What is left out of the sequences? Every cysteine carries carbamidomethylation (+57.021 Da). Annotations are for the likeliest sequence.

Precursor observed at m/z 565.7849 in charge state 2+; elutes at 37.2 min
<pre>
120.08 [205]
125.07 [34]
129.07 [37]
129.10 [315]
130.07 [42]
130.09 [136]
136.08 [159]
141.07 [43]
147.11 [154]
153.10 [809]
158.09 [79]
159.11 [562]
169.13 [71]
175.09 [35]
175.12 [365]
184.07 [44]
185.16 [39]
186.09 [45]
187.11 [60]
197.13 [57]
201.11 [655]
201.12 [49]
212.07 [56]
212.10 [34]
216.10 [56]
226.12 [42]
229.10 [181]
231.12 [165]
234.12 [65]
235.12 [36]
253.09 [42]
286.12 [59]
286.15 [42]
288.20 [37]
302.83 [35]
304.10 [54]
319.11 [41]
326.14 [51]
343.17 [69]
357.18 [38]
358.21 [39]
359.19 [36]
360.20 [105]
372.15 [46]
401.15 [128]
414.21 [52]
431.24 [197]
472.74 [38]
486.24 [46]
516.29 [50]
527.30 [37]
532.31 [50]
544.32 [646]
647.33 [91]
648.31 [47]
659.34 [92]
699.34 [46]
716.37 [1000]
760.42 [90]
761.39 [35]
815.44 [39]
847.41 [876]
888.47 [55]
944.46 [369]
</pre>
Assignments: 129.07 (int AG), 158.09 (y1-NH3), 159.11 (a2), 169.13 (int VP-CO), 175.12 (y1), 186.09 (int GQ), 187.11 (b2), 197.13 (int VP), 201.11 (int PM-CO), 229.10 (int PM), 286.12 (int PMG), 286.15 (y2-NH3), 304.10 (int MGD), 343.17 (y3-NH3), 357.18 (int GDLA), 360.20 (y3), 401.15 (int PMGD), 414.21 (y4-NH3), 431.24 (y4), 472.74 (y9²⁺), 527.30 (y5-NH3), 544.32 (y5), 659.34 (y6), 699.34 (y7-NH3), 716.37 (y7), 847.41 (y8), 944.46 (y9)
Peptide call: SVPMGDLAGQR
Probability: 0.99
Modified residues: none | Precursor error: +0.2 ppm | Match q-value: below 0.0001 | Protein: Hydrogen peroxide-inducible genes activator (LysR-family transcriptional regulator) (oxyR, B4F1H0) | Order taken from the database: S1-V2, G9-Q10

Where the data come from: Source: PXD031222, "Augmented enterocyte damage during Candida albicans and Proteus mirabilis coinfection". The study's record names Candida albicans and Proteus mirabilis HI4320. Sample conditions: strain: HI4320; medium: KBM cell culture medium; treatment: none (unconditioned medium); time: 5 h. Digestion: trypsin. MS used: Q Exactive HF.